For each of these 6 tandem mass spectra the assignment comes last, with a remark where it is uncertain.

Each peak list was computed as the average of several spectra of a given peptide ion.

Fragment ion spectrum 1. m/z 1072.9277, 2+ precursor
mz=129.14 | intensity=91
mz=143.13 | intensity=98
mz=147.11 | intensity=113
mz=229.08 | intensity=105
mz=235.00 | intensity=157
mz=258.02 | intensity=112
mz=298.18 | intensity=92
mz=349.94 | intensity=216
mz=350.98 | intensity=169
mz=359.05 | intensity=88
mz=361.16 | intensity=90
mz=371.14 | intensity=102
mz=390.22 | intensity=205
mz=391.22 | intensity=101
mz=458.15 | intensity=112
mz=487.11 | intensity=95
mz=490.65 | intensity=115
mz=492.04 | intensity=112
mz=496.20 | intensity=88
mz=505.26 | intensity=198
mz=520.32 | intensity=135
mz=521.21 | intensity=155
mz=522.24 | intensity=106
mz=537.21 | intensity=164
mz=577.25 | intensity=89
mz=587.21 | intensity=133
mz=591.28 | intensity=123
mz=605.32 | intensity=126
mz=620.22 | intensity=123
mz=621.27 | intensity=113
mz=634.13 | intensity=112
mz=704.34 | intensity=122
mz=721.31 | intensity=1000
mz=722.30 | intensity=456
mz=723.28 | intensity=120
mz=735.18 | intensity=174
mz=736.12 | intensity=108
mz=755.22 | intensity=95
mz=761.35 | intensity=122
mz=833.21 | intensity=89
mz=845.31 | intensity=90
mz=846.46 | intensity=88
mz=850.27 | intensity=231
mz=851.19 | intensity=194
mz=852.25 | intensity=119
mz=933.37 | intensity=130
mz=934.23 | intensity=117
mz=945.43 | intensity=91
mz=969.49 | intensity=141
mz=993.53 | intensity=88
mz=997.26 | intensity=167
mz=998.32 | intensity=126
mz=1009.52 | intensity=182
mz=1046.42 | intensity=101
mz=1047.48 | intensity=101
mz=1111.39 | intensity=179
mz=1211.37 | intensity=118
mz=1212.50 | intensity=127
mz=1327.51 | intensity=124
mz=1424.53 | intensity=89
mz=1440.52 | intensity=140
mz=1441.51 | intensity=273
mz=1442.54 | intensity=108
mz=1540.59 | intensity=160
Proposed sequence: AAIDSM(ox)VNDTLM(ox)DDDDN(deam)EK (55%); else AAIDSM(ox)VN(deam)DTLM(ox)DDDDNEK (40%)
Identified fragments (top candidate):
mz=129.14 | intensity=91 | ann=y1-18
mz=143.13 | intensity=98 | ann=b2
mz=147.11 | intensity=113 | ann=y1
mz=229.08 | intensity=105 | ann=unassigned
mz=235.00 | intensity=157 | ann=unassigned
mz=258.02 | intensity=112 | ann=unassigned
mz=298.18 | intensity=92 | ann=unassigned
mz=349.94 | intensity=216 | ann=unassigned
mz=350.98 | intensity=169 | ann=unassigned
mz=359.05 | intensity=88 | ann=unassigned
mz=361.16 | intensity=90 | ann=unassigned
mz=371.14 | intensity=102 | ann=b4
mz=390.22 | intensity=205 | ann=unassigned
mz=391.22 | intensity=101 | ann=unassigned
mz=458.15 | intensity=112 | ann=b5
mz=487.11 | intensity=95 | ann=unassigned
mz=490.65 | intensity=115 | ann=unassigned
mz=492.04 | intensity=112 | ann=unassigned
mz=496.20 | intensity=88 | ann=unassigned
mz=505.26 | intensity=198 | ann=unassigned
mz=520.32 | intensity=135 | ann=unassigned
mz=521.21 | intensity=155 | ann=unassigned
mz=522.24 | intensity=106 | ann=unassigned
mz=537.21 | intensity=164 | ann=unassigned
mz=577.25 | intensity=89 | ann=a6
mz=587.21 | intensity=133 | ann=b6-18
mz=591.28 | intensity=123 | ann=unassigned
mz=605.32 | intensity=126 | ann=b6
mz=620.22 | intensity=123 | ann=unassigned
mz=621.27 | intensity=113 | ann=y5
mz=634.13 | intensity=112 | ann=unassigned
mz=704.34 | intensity=122 | ann=b7
mz=721.31 | intensity=1000 | ann=y12^2
mz=722.30 | intensity=456 | ann=unassigned
mz=723.28 | intensity=120 | ann=unassigned
mz=735.18 | intensity=174 | ann=unassigned
mz=736.12 | intensity=108 | ann=unassigned
mz=755.22 | intensity=95 | ann=unassigned
mz=761.35 | intensity=122 | ann=unassigned
mz=833.21 | intensity=89 | ann=unassigned
mz=845.31 | intensity=90 | ann=unassigned
mz=846.46 | intensity=88 | ann=unassigned
mz=850.27 | intensity=231 | ann=unassigned
mz=851.19 | intensity=194 | ann=unassigned
mz=852.25 | intensity=119 | ann=unassigned
mz=933.37 | intensity=130 | ann=b9
mz=934.23 | intensity=117 | ann=unassigned
mz=945.43 | intensity=91 | ann=y16^2
mz=969.49 | intensity=141 | ann=unassigned
mz=993.53 | intensity=88 | ann=unassigned
mz=997.26 | intensity=167 | ann=unassigned
mz=998.32 | intensity=126 | ann=y8
mz=1009.52 | intensity=182 | ann=unassigned
mz=1046.42 | intensity=101 | ann=unassigned
mz=1047.48 | intensity=101 | ann=unassigned
mz=1111.39 | intensity=179 | ann=y9
mz=1211.37 | intensity=118 | ann=unassigned
mz=1212.50 | intensity=127 | ann=y10
mz=1327.51 | intensity=124 | ann=y11
mz=1424.53 | intensity=89 | ann=y12-17
mz=1440.52 | intensity=140 | ann=unassigned
mz=1441.51 | intensity=273 | ann=y12
mz=1442.54 | intensity=108 | ann=y12 13C
mz=1540.59 | intensity=160 | ann=y13

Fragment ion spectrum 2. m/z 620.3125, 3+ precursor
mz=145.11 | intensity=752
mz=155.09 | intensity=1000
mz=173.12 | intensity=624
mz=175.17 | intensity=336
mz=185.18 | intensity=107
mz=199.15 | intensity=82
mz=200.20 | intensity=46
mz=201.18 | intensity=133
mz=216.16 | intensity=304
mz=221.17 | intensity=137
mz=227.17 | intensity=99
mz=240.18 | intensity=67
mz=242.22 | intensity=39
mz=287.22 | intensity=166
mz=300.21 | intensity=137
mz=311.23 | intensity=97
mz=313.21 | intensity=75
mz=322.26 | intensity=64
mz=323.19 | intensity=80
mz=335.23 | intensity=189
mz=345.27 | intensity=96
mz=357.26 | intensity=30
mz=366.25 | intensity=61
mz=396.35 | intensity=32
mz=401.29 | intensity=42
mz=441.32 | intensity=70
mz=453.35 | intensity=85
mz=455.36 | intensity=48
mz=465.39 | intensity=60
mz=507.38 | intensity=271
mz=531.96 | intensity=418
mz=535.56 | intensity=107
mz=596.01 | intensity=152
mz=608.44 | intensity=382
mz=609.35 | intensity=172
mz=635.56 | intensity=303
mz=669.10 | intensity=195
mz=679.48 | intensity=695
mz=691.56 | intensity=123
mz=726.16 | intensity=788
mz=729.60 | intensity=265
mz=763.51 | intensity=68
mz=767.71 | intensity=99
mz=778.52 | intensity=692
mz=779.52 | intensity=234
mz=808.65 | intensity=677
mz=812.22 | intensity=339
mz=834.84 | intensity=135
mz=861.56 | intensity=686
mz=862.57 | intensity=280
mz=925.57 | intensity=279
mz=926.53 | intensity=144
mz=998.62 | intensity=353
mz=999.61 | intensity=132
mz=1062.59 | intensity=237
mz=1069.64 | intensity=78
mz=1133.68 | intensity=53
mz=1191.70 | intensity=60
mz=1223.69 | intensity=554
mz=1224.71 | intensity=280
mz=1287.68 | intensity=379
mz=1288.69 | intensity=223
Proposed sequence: ATATGGLPGAHM(ox)VATGQFR (99%)
Calculated mass: 1857.9156 Da
Cleavages seen: 15 of 18
Order not shown by the fragments: A1-T2, G6-L7, G16-Q17
Identified fragments:
mz=145.11 | intensity=752 | ann=a2
mz=155.09 | intensity=1000 | ann=b2-18
mz=173.12 | intensity=624 | ann=b2
mz=175.17 | intensity=336 | ann=y1
mz=185.18 | intensity=107 | ann=unassigned
mz=199.15 | intensity=82 | ann=unassigned
mz=200.20 | intensity=46 | ann=unassigned
mz=201.18 | intensity=133 | ann=unassigned
mz=216.16 | intensity=304 | ann=a3
mz=221.17 | intensity=137 | ann=unassigned
mz=227.17 | intensity=99 | ann=unassigned
mz=240.18 | intensity=67 | ann=unassigned
mz=242.22 | intensity=39 | ann=unassigned
mz=287.22 | intensity=166 | ann=unassigned
mz=300.21 | intensity=137 | ann=unassigned
mz=311.23 | intensity=97 | ann=unassigned
mz=313.21 | intensity=75 | ann=unassigned
mz=322.26 | intensity=64 | ann=y2
mz=323.19 | intensity=80 | ann=unassigned
mz=335.23 | intensity=189 | ann=b8^2
mz=345.27 | intensity=96 | ann=b4
mz=357.26 | intensity=30 | ann=unassigned
mz=366.25 | intensity=61 | ann=unassigned
mz=396.35 | intensity=32 | ann=unassigned
mz=401.29 | intensity=42 | ann=unassigned
mz=441.32 | intensity=70 | ann=b6-18
mz=453.35 | intensity=85 | ann=unassigned
mz=455.36 | intensity=48 | ann=unassigned
mz=465.39 | intensity=60 | ann=unassigned
mz=507.38 | intensity=271 | ann=y4
mz=531.96 | intensity=418 | ann=y9^2
mz=535.56 | intensity=107 | ann=unassigned
mz=596.01 | intensity=152 | ann=y11^2
mz=608.44 | intensity=382 | ann=y5
mz=609.35 | intensity=172 | ann=y5 13C
mz=635.56 | intensity=303 | ann=y12-18^2
mz=669.10 | intensity=195 | ann=unassigned
mz=679.48 | intensity=695 | ann=y6
mz=691.56 | intensity=123 | ann=unassigned
mz=726.16 | intensity=788 | ann=unassigned
mz=729.60 | intensity=265 | ann=y14^2
mz=763.51 | intensity=68 | ann=unassigned
mz=767.71 | intensity=99 | ann=unassigned
mz=778.52 | intensity=692 | ann=y7
mz=779.52 | intensity=234 | ann=unassigned
mz=808.65 | intensity=677 | ann=y16^2
mz=812.22 | intensity=339 | ann=unassigned
mz=834.84 | intensity=135 | ann=unassigned
mz=861.56 | intensity=686 | ann=unassigned
mz=862.57 | intensity=280 | ann=unassigned
mz=925.57 | intensity=279 | ann=y8
mz=926.53 | intensity=144 | ann=y8 13C
mz=998.62 | intensity=353 | ann=unassigned
mz=999.61 | intensity=132 | ann=unassigned
mz=1062.59 | intensity=237 | ann=y9
mz=1069.64 | intensity=78 | ann=unassigned
mz=1133.68 | intensity=53 | ann=y10
mz=1191.70 | intensity=60 | ann=unassigned
mz=1223.69 | intensity=554 | ann=unassigned
mz=1224.71 | intensity=280 | ann=unassigned
mz=1287.68 | intensity=379 | ann=y12
mz=1288.69 | intensity=223 | ann=y12 13C

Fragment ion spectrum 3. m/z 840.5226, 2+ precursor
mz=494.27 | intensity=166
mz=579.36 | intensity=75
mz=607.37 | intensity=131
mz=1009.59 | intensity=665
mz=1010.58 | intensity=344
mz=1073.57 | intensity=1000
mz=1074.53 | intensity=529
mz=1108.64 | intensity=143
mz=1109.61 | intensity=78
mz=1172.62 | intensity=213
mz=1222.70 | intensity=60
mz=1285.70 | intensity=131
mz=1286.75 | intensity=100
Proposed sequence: ALPLLVPM(ox)LLETLLK (60%)
Identified fragments:
mz=494.27 | intensity=166 | ann=unassigned
mz=579.36 | intensity=75 | ann=a6
mz=607.37 | intensity=131 | ann=b6
mz=1009.59 | intensity=665 | ann=unassigned
mz=1010.58 | intensity=344 | ann=unassigned
mz=1073.57 | intensity=1000 | ann=y9
mz=1074.53 | intensity=529 | ann=y9 13C
mz=1108.64 | intensity=143 | ann=unassigned
mz=1109.61 | intensity=78 | ann=unassigned
mz=1172.62 | intensity=213 | ann=y10
mz=1222.70 | intensity=60 | ann=unassigned
mz=1285.70 | intensity=131 | ann=y11
mz=1286.75 | intensity=100 | ann=y11 13C

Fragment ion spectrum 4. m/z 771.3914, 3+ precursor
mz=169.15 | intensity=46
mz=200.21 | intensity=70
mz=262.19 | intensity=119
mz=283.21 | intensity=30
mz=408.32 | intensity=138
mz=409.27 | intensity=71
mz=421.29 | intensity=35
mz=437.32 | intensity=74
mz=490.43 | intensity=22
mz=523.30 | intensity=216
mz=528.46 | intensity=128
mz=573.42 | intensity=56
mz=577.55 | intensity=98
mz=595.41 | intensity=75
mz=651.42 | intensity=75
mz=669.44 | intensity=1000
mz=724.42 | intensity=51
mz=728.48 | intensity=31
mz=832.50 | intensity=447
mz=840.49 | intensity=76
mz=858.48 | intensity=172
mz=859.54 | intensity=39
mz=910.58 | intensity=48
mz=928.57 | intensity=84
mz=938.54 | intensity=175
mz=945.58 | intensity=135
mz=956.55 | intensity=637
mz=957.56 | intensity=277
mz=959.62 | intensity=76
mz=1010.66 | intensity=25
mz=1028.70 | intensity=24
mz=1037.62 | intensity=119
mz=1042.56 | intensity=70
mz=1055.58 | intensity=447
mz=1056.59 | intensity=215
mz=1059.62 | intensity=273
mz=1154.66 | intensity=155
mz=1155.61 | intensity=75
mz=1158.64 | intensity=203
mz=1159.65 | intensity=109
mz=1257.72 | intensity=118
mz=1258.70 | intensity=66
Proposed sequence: EHGIGTFDVVVVNLYPFYDK (99%)
Calculated mass: 2311.1525 Da
Cleavages seen: 10 of 19
Order not shown by the fragments: E1-I4, G5-T6, F7-V9, P16-Y18, D19-K20
Identified fragments:
mz=169.15 | intensity=46 | ann=unassigned
mz=200.21 | intensity=70 | ann=unassigned
mz=262.19 | intensity=119 | ann=y2
mz=283.21 | intensity=30 | ann=unassigned
mz=408.32 | intensity=138 | ann=unassigned
mz=409.27 | intensity=71 | ann=unassigned
mz=421.29 | intensity=35 | ann=unassigned
mz=437.32 | intensity=74 | ann=b4
mz=490.43 | intensity=22 | ann=unassigned
mz=523.30 | intensity=216 | ann=unassigned
mz=528.46 | intensity=128 | ann=b10^2
mz=573.42 | intensity=56 | ann=unassigned
mz=577.55 | intensity=98 | ann=unassigned
mz=595.41 | intensity=75 | ann=b6
mz=651.42 | intensity=75 | ann=y5-18
mz=669.44 | intensity=1000 | ann=y5
mz=724.42 | intensity=51 | ann=b7-18
mz=728.48 | intensity=31 | ann=unassigned
mz=832.50 | intensity=447 | ann=y6
mz=840.49 | intensity=76 | ann=unassigned
mz=858.48 | intensity=172 | ann=unassigned
mz=859.54 | intensity=39 | ann=unassigned
mz=910.58 | intensity=48 | ann=unassigned
mz=928.57 | intensity=84 | ann=y7-17 or a9
mz=938.54 | intensity=175 | ann=y16^2 or b9-18
mz=945.58 | intensity=135 | ann=y7
mz=956.55 | intensity=637 | ann=b9
mz=957.56 | intensity=277 | ann=b9 13C
mz=959.62 | intensity=76 | ann=unassigned
mz=1010.66 | intensity=25 | ann=unassigned
mz=1028.70 | intensity=24 | ann=unassigned
mz=1037.62 | intensity=119 | ann=b10-18
mz=1042.56 | intensity=70 | ann=y8-17
mz=1055.58 | intensity=447 | ann=b10
mz=1056.59 | intensity=215 | ann=b10 13C
mz=1059.62 | intensity=273 | ann=y8
mz=1154.66 | intensity=155 | ann=b11
mz=1155.61 | intensity=75 | ann=b11 13C
mz=1158.64 | intensity=203 | ann=y9
mz=1159.65 | intensity=109 | ann=y9 13C
mz=1257.72 | intensity=118 | ann=y10
mz=1258.70 | intensity=66 | ann=y10 13C

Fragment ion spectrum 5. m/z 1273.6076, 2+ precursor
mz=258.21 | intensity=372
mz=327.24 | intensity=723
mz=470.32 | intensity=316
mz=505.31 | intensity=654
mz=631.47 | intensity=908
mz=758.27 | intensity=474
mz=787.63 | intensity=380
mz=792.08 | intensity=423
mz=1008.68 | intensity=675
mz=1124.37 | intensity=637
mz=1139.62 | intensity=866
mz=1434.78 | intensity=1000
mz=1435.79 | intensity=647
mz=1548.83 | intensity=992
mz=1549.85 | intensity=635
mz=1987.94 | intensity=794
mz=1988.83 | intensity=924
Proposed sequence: ADITASPTQLNGTHMDFDELEIK (90%)
Calculated mass: 2545.2006 Da
Cleavages seen: 7 of 22
Order not shown by the fragments: A1-I3, T4-S6, P7-L10, G12-H14, D16-D18, E19-K23
Identified fragments:
mz=258.21 | intensity=372 | ann=unassigned
mz=327.24 | intensity=723 | ann=unassigned
mz=470.32 | intensity=316 | ann=unassigned
mz=505.31 | intensity=654 | ann=unassigned
mz=631.47 | intensity=908 | ann=y5
mz=758.27 | intensity=474 | ann=unassigned
mz=787.63 | intensity=380 | ann=unassigned
mz=792.08 | intensity=423 | ann=unassigned
mz=1008.68 | intensity=675 | ann=y8
mz=1124.37 | intensity=637 | ann=y20^2
mz=1139.62 | intensity=866 | ann=y9
mz=1434.78 | intensity=1000 | ann=y12
mz=1435.79 | intensity=647 | ann=y12 13C
mz=1548.83 | intensity=992 | ann=y13
mz=1549.85 | intensity=635 | ann=y13 13C
mz=1987.94 | intensity=794 | ann=y17
mz=1988.83 | intensity=924 | ann=y17 13C

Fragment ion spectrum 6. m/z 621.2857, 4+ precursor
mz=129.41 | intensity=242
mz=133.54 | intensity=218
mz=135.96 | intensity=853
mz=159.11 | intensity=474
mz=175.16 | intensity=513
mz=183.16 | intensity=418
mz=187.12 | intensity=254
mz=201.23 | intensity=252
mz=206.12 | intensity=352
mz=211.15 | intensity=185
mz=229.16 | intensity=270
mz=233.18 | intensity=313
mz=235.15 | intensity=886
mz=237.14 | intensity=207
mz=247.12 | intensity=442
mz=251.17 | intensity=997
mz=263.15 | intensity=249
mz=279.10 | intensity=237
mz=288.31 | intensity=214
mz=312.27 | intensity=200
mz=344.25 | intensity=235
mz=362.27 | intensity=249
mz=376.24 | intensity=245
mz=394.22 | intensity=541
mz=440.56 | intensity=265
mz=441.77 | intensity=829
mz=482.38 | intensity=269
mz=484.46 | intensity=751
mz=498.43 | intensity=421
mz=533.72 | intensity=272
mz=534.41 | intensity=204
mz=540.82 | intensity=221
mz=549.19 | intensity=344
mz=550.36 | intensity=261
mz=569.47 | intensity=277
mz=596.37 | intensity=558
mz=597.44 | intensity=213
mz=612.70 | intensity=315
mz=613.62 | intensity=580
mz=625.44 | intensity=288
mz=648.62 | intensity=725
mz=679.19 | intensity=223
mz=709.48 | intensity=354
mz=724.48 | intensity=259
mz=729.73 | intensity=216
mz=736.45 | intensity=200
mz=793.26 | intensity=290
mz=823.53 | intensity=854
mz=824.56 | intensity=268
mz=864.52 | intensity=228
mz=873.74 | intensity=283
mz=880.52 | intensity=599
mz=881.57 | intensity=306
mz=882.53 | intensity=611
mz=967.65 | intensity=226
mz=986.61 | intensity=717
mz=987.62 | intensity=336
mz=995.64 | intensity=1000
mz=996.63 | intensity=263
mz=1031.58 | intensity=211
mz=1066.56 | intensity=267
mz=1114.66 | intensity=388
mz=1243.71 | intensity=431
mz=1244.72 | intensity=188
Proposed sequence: DFPYTIGETYASAWGSWTHHR (99%)
Calculated mass: 2481.1138 Da
Cleavages seen: 12 of 20
Order not shown by the fragments: D1-F2, P3-I6, G7-T9, W17-H19
Identified fragments:
mz=129.41 | intensity=242 | ann=unassigned
mz=133.54 | intensity=218 | ann=unassigned
mz=135.96 | intensity=853 | ann=Imm-Y
mz=159.11 | intensity=474 | ann=Imm-W
mz=175.16 | intensity=513 | ann=y1
mz=183.16 | intensity=418 | ann=unassigned
mz=187.12 | intensity=254 | ann=unassigned
mz=201.23 | intensity=252 | ann=unassigned
mz=206.12 | intensity=352 | ann=unassigned
mz=211.15 | intensity=185 | ann=unassigned
mz=229.16 | intensity=270 | ann=unassigned
mz=233.18 | intensity=313 | ann=unassigned
mz=235.15 | intensity=886 | ann=a2
mz=237.14 | intensity=207 | ann=unassigned
mz=247.12 | intensity=442 | ann=unassigned
mz=251.17 | intensity=997 | ann=unassigned
mz=263.15 | intensity=249 | ann=b2
mz=279.10 | intensity=237 | ann=unassigned
mz=288.31 | intensity=214 | ann=unassigned
mz=312.27 | intensity=200 | ann=y2
mz=344.25 | intensity=235 | ann=unassigned
mz=362.27 | intensity=249 | ann=unassigned
mz=376.24 | intensity=245 | ann=unassigned
mz=394.22 | intensity=541 | ann=unassigned
mz=440.56 | intensity=265 | ann=unassigned
mz=441.77 | intensity=829 | ann=unassigned
mz=482.38 | intensity=269 | ann=unassigned
mz=484.46 | intensity=751 | ann=unassigned
mz=498.43 | intensity=421 | ann=unassigned
mz=533.72 | intensity=272 | ann=unassigned
mz=534.41 | intensity=204 | ann=unassigned
mz=540.82 | intensity=221 | ann=unassigned
mz=549.19 | intensity=344 | ann=unassigned
mz=550.36 | intensity=261 | ann=unassigned
mz=569.47 | intensity=277 | ann=y9^2
mz=596.37 | intensity=558 | ann=unassigned
mz=597.44 | intensity=213 | ann=unassigned
mz=612.70 | intensity=315 | ann=y10^2
mz=613.62 | intensity=580 | ann=unassigned
mz=625.44 | intensity=288 | ann=unassigned
mz=648.62 | intensity=725 | ann=y11^2
mz=679.19 | intensity=223 | ann=unassigned
mz=709.48 | intensity=354 | ann=unassigned
mz=724.48 | intensity=259 | ann=unassigned
mz=729.73 | intensity=216 | ann=y12^2
mz=736.45 | intensity=200 | ann=y5
mz=793.26 | intensity=290 | ann=unassigned
mz=823.53 | intensity=854 | ann=y6
mz=824.56 | intensity=268 | ann=y6 13C
mz=864.52 | intensity=228 | ann=unassigned
mz=873.74 | intensity=283 | ann=y15^2
mz=880.52 | intensity=599 | ann=y7
mz=881.57 | intensity=306 | ann=y7 13C
mz=882.53 | intensity=611 | ann=unassigned
mz=967.65 | intensity=226 | ann=unassigned
mz=986.61 | intensity=717 | ann=unassigned
mz=987.62 | intensity=336 | ann=unassigned
mz=995.64 | intensity=1000 | ann=unassigned
mz=996.63 | intensity=263 | ann=unassigned
mz=1031.58 | intensity=211 | ann=unassigned
mz=1066.56 | intensity=267 | ann=y8
mz=1114.66 | intensity=388 | ann=unassigned
mz=1243.71 | intensity=431 | ann=unassigned
mz=1244.72 | intensity=188 | ann=unassigned

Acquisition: Taxonomy: Zea mays. Fragmentation by HCD. Expect fragment mass errors of up to 0.5 m/z.